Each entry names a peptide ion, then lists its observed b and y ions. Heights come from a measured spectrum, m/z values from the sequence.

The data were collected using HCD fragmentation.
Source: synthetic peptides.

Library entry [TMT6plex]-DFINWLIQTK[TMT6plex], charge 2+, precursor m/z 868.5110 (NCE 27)
345.197 | 360 <b1>
376.276 | 370 <y1>
477.323 | 450 <y2>
492.266 | 290 <b2>
605.382 | 959 <y3>
718.466 | 559 <y4>
719.393 | 370 <b4>
831.550 | 509 <y5>
905.472 | 519 <b5>
1017.629 | 280 <y6>
1018.556 | 589 <b6>
1131.672 | 999 <y7>
1244.756 | 150 <y8>
1259.699 | 260 <b8>
1360.746 | 150 <b9>
1391.825 | 210 <y9>

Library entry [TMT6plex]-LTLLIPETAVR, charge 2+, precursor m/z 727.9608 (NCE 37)
175.119 | 589 <y1>
274.187 | 50 <y2>
343.254 | 589 <b1>
345.224 | 50 <y3>
444.302 | 430 <b2>
446.272 | 440 <y4>
557.386 | 559 <b3>
575.315 | 20 <y5>
670.470 | 999 <b4>
672.367 | 559 <y6>
783.554 | 929 <b5>
785.452 | 220 <y7>
898.536 | 250 <y8>
1009.649 | 70 <b7>
1011.620 | 200 <y9>
1110.697 | 20 <b8>
1112.667 | 480 <y10>
1181.734 | 40 <b9>
1280.803 | 50 <b10>

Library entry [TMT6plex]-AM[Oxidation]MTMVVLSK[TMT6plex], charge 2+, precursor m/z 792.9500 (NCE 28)
301.207 | 829 <b1>
376.276 | 999 <y1>
448.243 | 260 <b2>
463.308 | 929 <y2>
576.392 | 679 <y3>
579.283 | 250 <b3>
675.460 | 679 <y4>
680.331 | 150 <b4>
774.529 | 519 <y5>
811.371 | 250 <b5>
905.569 | 370 <y6>
910.440 | 270 <b6>
1006.617 | 260 <y7>
1009.508 | 400 <b7>
1122.592 | 150 <b8>
1137.657 | 240 <y8>
1284.693 | 160 <y9>